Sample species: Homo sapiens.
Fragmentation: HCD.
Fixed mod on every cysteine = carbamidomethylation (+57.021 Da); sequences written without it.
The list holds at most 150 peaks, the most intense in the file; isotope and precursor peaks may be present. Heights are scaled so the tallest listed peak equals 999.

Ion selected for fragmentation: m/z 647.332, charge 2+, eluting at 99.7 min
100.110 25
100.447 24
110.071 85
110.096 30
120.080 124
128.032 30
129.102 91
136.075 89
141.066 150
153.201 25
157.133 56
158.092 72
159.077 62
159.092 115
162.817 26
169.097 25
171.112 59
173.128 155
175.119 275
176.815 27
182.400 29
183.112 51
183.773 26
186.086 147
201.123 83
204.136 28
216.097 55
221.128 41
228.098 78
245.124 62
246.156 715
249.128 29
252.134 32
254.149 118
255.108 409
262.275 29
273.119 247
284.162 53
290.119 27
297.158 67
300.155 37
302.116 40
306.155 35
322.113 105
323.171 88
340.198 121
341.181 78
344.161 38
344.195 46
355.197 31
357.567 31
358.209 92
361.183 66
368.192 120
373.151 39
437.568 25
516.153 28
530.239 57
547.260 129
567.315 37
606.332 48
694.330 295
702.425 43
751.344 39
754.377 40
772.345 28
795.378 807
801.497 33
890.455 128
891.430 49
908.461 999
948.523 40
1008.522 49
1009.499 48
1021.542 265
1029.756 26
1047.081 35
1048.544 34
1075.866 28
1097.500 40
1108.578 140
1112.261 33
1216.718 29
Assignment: GGASILTFWDAR (prob. 0.99)
Mods: none
Calculated monoisotopic mass: 1292.6513 Da
Matched intensity: 70%
What each peak is:
- 175.119: y1 +R
- 246.156: y2 +A
- 361.183: y3 +D
- 547.260: y4 +W
- 694.330: y5 +F
- 795.378: y6 +T
- 908.461: y7 +L
- 1021.542: y8 +I
- 1108.578: y9 +S
- 186.086: b3 +GGA
- 273.119: b4 +S
- 530.239: y4-NH3
- 890.455: y7-H2O
- 891.430: y7-NH3
- 255.108: b4-H2O
- 368.192: b5-H2O
- 158.092: a3
- 245.124: a4
- 141.066: AS-H2O internal
- 159.077: AS internal
- 173.128: SI-CO internal
- 183.112: SI-H2O internal
- 201.123: SI internal
- 216.097: GAS internal
- 302.116: WD internal
- 373.151: WDA internal
- 120.080: imm(F)
- 159.092: imm(W)